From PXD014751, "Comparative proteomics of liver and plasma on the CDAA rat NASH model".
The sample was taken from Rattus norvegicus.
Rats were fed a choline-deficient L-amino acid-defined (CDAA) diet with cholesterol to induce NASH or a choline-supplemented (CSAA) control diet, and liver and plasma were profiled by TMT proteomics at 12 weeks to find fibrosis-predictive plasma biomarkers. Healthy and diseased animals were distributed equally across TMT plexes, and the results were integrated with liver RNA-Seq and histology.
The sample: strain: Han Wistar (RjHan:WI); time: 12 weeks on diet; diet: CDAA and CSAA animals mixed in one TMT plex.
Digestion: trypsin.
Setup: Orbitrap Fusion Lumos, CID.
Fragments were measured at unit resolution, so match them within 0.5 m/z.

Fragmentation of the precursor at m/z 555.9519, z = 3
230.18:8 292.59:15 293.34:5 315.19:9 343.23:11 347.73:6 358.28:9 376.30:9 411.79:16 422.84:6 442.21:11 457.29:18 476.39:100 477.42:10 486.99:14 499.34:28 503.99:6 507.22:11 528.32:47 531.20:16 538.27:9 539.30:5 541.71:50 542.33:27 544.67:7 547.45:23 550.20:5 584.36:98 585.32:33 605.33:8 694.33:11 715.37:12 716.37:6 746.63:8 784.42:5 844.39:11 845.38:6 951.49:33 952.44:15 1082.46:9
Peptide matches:
* (tmt)-SDVYQEMPAQLR	very strong
Error: -3.4 ppm
Intensity explained: 65%
Backbone bonds with an ion: 6 of 11
Protein match: 2-oxoisovalerate dehydrogenase subunit alpha, mitochondrial (Bckdha, P11960)
Observed mass: 1664.834 Da
Peptide ends: one end was not made by the enzyme
Annotation: 292.59 = y5(2+), 347.73 = b4(2+), 358.28 = y6(2+), 411.79 = b5(2+), 422.84 = y7(2+), 476.39 = b6(2+), 486.99 = y8(2+), 531.20 = b3, 541.71 = b7(2+), 550.20 = precursor-H2O(3+), 584.36 = y5, 585.32 = y5 iso1, 694.33 = b4, 715.37 = y6, 716.37 = y6 iso1, 746.63 = b11(2+), 844.39 = y7, 845.38 = y7 iso1, 951.49 = b6, 952.44 = b6 iso1, 1082.46 = b7